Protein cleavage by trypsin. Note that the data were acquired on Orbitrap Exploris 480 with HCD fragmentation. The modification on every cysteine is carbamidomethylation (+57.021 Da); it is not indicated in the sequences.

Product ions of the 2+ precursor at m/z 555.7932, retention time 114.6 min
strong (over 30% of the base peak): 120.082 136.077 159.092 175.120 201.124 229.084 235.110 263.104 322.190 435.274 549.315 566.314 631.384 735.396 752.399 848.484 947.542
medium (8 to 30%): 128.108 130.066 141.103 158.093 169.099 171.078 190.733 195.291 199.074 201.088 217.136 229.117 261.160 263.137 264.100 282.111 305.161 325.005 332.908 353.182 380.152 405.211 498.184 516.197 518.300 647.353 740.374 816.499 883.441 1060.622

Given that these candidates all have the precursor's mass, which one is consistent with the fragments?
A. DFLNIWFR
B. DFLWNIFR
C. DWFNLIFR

B
b and y ions matched: 5 for A, 7 for B and 3 for C.

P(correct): 99%
Peak labels: {"imm F": 120.082, "y1-NH3": 158.093, "imm W": 159.092, "y1": 175.120, "a2": 235.110, "b2": 263.104, "y2-NH3": 305.161, "y2": 322.190, "y3": 435.274, "y4": 549.315, "y5": 735.396, "y6": 848.484}